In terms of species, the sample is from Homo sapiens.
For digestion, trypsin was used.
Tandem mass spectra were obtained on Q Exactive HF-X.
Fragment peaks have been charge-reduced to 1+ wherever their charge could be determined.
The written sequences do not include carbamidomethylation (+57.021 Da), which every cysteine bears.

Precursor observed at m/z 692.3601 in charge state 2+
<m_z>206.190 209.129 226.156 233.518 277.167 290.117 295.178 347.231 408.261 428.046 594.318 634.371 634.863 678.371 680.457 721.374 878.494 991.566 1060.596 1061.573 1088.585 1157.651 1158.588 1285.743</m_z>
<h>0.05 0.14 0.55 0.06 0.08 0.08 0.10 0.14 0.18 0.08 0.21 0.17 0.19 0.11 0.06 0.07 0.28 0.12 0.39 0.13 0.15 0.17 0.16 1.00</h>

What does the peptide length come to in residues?
12 amino acid residues.

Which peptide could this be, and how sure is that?
KPS[Phospho]ISITTESLK [very strong, 98%]

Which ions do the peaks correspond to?
347.231: y3
678.371: y6
878.494: y8
991.566: y9
1158.588: y10
226.156: b2
1060.596: y10-H3PO4
1157.651: y11-H3PO4
209.129: b2-NH3
295.178: b3-H3PO4
408.261: b4-H3PO4